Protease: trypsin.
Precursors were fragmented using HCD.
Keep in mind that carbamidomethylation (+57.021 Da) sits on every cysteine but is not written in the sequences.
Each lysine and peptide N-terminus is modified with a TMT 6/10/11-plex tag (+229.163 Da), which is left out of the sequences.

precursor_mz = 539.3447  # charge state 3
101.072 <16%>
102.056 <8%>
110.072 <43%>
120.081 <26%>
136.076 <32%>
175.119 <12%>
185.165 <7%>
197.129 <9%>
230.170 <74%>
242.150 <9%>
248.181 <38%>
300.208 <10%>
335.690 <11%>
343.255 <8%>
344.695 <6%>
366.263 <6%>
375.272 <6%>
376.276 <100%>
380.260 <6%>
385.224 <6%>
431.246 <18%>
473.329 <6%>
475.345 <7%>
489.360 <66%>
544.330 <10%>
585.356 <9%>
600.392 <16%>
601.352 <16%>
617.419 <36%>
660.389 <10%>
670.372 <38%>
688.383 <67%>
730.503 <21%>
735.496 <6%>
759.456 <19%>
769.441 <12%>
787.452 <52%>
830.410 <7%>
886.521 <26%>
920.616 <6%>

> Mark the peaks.
376.276 is y1 +K; 489.360 is y2 +L; 617.419 is y3 +Q; 730.503 is y4 +L; 431.246 is b2 +SN; 544.330 is b3 +L; 601.352 is b4 +G; 688.383 is b5 +S; 787.452 is b6 +V; 886.521 is b7 +V; 600.392 is y3-17; 670.372 is b5-18; 769.441 is b6-18; 660.389 is a5; 759.456 is a6; 242.150 is internal-LQ; 101.072 is Imm-Q; 230.170 is whole tag

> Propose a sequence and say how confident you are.
1. SNLGSVVLQLK - 99%

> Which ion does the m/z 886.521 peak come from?
That peak, m/z 886.521, is b7: the first 7 residues (SNLGSVV), charge 1+.

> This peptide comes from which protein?
ATP-dependent RNA helicase DHX15 (DHX15, O43143), residues 505 to 515.

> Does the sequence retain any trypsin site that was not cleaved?
No missed cleavages.

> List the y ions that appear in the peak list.
y1, y2, y3 and y4.